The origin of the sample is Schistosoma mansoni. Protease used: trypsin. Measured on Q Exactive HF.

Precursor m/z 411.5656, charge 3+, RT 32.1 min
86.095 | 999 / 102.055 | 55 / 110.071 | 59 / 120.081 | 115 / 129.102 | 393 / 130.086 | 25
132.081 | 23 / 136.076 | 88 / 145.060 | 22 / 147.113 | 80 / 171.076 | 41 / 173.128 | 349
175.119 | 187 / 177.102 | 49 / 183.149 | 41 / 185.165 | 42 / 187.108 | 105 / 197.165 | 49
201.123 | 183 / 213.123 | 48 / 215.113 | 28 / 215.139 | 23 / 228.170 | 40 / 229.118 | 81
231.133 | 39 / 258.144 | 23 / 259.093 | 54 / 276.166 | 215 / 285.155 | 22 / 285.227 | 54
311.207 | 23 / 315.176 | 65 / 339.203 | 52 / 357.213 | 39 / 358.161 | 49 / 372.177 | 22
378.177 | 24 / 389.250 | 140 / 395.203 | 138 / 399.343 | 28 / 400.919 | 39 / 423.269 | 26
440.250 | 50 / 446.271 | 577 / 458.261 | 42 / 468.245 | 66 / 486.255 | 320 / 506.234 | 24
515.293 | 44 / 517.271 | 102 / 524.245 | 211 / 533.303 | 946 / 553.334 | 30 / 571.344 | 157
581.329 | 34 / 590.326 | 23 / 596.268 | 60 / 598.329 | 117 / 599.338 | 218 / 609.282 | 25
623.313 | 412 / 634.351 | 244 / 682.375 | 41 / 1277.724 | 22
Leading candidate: KVEEITSGLTR
Reliability: 99%
Also possible: -
Mods: none
Formula: C52H93N15O19
Calculated mass: 1231.6772 Da
Precursor mass error: -1.8 ppm
Intensity explained: 61%
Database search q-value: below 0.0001
From protein: 26S proteasome non-ATPase regulatory subunit 8 (G4M1T7)
Species: Schistosoma mansoni
Measured neutral mass: 1231.675 Da
Residues whose order the peaks leave open: K1-V2
Ion assignments: 86.095 [immonium L/I], 102.055 [immonium E], 145.060 [SG internal], 175.119 [y1], 201.123 [VE-CO internal], 215.139 [IT internal], 228.170 [b2], 229.118 [VE internal], 258.144 [SGL internal], 259.093 [EE internal], 276.166 [y2], 339.203 [b3-H2O], 357.213 [b3], 358.161 [VEE internal], 372.177 [EEI internal], 389.250 [y3], 446.271 [y4], 458.261 [a4], 468.245 [b4-H2O], 486.255 [b4], 515.293 [y5-H2O], 533.303 [y5], 571.344 [a5], 581.329 [b5-H2O], 599.338 [b5], 634.351 [y6], 682.375 [b6-H2O]